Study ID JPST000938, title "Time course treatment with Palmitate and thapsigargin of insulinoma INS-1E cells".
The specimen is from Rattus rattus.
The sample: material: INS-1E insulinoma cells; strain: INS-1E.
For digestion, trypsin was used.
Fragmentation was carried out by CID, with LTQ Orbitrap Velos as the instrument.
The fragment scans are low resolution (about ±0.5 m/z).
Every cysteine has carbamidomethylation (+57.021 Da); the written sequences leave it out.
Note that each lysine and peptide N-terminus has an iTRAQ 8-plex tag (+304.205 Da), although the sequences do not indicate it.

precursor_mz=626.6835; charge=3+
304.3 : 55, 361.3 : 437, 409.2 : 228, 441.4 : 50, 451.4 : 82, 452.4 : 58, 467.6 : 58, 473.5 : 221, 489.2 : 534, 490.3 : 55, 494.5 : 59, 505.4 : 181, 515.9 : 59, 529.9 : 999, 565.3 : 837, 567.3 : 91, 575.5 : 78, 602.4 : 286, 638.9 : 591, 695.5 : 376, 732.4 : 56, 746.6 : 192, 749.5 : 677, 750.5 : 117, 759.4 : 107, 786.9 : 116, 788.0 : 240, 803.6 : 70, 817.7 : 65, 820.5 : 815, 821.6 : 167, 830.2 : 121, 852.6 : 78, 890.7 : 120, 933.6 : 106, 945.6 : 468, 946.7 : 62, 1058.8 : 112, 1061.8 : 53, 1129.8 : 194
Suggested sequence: AELQAQIAFLQGER (near certain)
Mods: only the fixed ones | Molecular formula: C76[13C]7H136N23[15N]O25 | Theoretical neutral mass: 1877.0314 Da | Error: -1.4 ppm | Explained intensity: 89% | Backbone bonds with an ion: 11 of 13 | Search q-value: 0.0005 | Precursor neutral mass: 1877.029 Da | Residues whose order the peaks leave open: A1-E2, L3-Q4
Ions assigned: 304.3 [y2] | 361.3 [y3] | 467.6 [y8++] | 473.5 [b6++] | 489.2 [y4] | 490.3 [y4 iso1] | 505.4 [b2] | 529.9 [b7++] | 565.3 [b8++] | 567.3 [y10++] | 602.4 [y5] | 638.9 [b9++] | 695.5 [b10++] | 732.4 [y6-NH3] | 746.6 [b4] | 749.5 [y6] | 750.5 [y6 iso1] | 759.4 [b11++] | 788.0 [b12++] | 817.7 [b5] | 820.5 [y7] | 821.6 [y7 iso1] | 852.6 [b13++] | 933.6 [y8] | 945.6 [b6] | 946.7 [b6 iso1] | 1058.8 [b7] | 1061.8 [y9] | 1129.8 [b8]